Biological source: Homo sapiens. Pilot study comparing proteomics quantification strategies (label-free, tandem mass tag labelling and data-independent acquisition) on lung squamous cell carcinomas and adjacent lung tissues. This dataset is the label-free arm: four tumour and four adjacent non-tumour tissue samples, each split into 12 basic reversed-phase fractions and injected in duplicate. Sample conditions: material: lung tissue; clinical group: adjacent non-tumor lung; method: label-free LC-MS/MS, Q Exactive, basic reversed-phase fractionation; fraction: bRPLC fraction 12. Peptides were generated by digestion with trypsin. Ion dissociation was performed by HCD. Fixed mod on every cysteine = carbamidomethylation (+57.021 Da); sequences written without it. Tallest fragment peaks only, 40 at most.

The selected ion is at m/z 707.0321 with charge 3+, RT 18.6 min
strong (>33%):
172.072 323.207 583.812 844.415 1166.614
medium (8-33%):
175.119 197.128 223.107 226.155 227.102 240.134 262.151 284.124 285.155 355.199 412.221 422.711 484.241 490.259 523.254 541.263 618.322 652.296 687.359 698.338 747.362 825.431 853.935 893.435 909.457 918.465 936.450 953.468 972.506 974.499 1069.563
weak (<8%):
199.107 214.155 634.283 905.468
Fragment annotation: 172.072 b1; 175.119 y1; 199.107 internal PE-CO; 226.155 internal PK; 227.102 internal PE; 262.151 y2; 284.124 internal GPE; 285.155 b2; 323.207 internal PPK; 355.199 internal PEK; 412.221 internal GPEK; 422.711 y7^2; 484.241 internal PEKE; 490.259 y4; 583.812 y10^2; 618.322 y5; 747.362 y6; 825.431 y14^2; 844.415 y7; 853.935 y15^2; 909.457 y16-NH3^2; 936.450 b8-NH3; 953.468 b8; 972.506 y8; 1069.563 y9; 1166.614 y10
ID: (+43.01)-QLQGPEKEPPKPEQVESR, 0.99
Chemical formula: C90H147N27O32
Explained intensity: 81%
Species: Homo sapiens
Order taken from the database: P5-E8, V15-E16